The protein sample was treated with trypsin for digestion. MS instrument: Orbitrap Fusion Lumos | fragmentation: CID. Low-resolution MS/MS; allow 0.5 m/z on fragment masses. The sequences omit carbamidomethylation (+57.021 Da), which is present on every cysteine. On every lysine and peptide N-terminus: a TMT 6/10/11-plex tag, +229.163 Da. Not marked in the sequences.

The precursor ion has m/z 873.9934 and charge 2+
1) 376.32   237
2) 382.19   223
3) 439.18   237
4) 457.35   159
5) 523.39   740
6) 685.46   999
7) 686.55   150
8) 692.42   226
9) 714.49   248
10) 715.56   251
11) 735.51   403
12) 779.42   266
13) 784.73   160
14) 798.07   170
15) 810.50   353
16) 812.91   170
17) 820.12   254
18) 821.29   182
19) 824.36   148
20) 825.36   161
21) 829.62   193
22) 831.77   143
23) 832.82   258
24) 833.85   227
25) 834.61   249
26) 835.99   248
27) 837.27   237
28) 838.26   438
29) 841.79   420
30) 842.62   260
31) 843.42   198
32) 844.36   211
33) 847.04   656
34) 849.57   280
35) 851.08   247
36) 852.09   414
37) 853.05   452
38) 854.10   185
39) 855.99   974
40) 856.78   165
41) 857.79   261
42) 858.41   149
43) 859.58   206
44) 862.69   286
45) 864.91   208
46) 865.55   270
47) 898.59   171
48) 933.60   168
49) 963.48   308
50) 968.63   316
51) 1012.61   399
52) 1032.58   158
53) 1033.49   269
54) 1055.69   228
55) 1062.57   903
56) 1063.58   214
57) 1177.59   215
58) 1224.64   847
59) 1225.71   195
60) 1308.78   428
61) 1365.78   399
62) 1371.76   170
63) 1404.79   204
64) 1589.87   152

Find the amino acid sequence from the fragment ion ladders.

The precursor at m/z 873.9934 with charge 2+ has a neutral mass of 1745.972 Da.

y-ion ladder, read starting at the C-terminus, from H2O plus a proton (19.018):
y1 376.32: +357.30 = K(+229.16)
y2 523.39: +147.07 = F
y4 735.51: +212.12 = maybe D + P, or L/I + V; order not shown
y5 849.57: +114.06 = N
y6 963.48: +113.91 = N
y7 1062.57: +99.09 = V
y8 1177.59: +115.02 = D
y10 1404.79: +227.20 = maybe A + R, or L/I + N, or Q + V; order not shown
Going from the last y ion to the whole peptide (MH+): 342.19 = L/I with the terminal +229.16

The b series is read from the N-terminus and starts from a proton (1.007):
b2 457.35: +456.34 = maybe A + R, or L/I + N, or Q + V, after taking off the terminal +229.16; order not shown
b4 685.46: +228.11 = maybe D + L/I, or E + V, or M + P, or N + N; order not shown
b6 898.59: +213.13 = maybe G + R, or N + V; order not shown
b7 1012.61: +114.02 = N
b9 1224.64: +212.03 = maybe D + P, or L/I + V; order not shown
b10 1371.76: +147.12 = F
What remains between the final b ion and the whole peptide (MH+, less water)? 357.21 = K(+229.16)

Joining the ladders at b 457.35 and y 1404.79: 114.15 = N
Joining the ladders at b 457.35 and y 1177.59: 113.05 = L/I

Result: LNLDVNN[212.03]FK, incomplete where a mass is shown. Mass does not tell L from I, so L stands for either.

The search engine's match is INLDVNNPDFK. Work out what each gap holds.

212.03: PD, 212.080 by calculation
Its calculated mass is 1745.972 Da, and the precursor gives 1745.972.

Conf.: 0.99
Fragment matches:
| m/z | ion |
|---|---|
| 376.32 | y1 |
| 457.35 | b2 |
| 523.39 | y2 |
| 685.46 | b4 |
| 686.55 | b4 iso1 |
| 735.51 | y4 |
| 849.57 | y5 |
| 864.91 | precursor-H2O++ |
| 898.59 | b6 |
| 963.48 | y6 |
| 1012.61 | b7 |
| 1062.57 | y7 |
| 1063.58 | y7 iso1 |
| 1177.59 | y8 |
| 1224.64 | b9 |
| 1225.71 | b9 iso1 |
| 1371.76 | b10 |
| 1404.79 | y10 |